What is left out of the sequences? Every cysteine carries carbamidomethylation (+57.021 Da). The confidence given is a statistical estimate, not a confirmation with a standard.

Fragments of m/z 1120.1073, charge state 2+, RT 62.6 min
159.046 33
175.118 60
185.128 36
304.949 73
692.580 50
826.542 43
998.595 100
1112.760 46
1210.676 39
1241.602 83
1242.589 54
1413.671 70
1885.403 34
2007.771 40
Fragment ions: 175.118 = y1 +R; 826.542 = y8; 998.595 = y10 +GD; 1210.676 = y12 +PD; 185.128 = b2 +LA; 1241.602 = b11; 1413.671 = b13 +GD
Proposed peptides:
* LAVPVDYDRPDGDVAALALIR - good, 90%
Molecular formula: C100H163N27O31
Monoisotopic mass: 2238.2008 Da
Precursor error: -0.4 ppm
Share of listed intensity explained: 57%
Source protein: Serine protease Hip1 (hip1, P9WHR3)

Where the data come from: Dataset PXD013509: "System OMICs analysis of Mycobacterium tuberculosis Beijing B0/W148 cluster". This sample is of Mycobacterium tuberculosis origin. Recorded for this sample: material: cells; medium: Middlebrook 7H9 with OADC; extract: whole-cell lysate, in-gel trypsin digest. Proteins were cut into peptides with trypsin. Spectrometer: Q Exactive.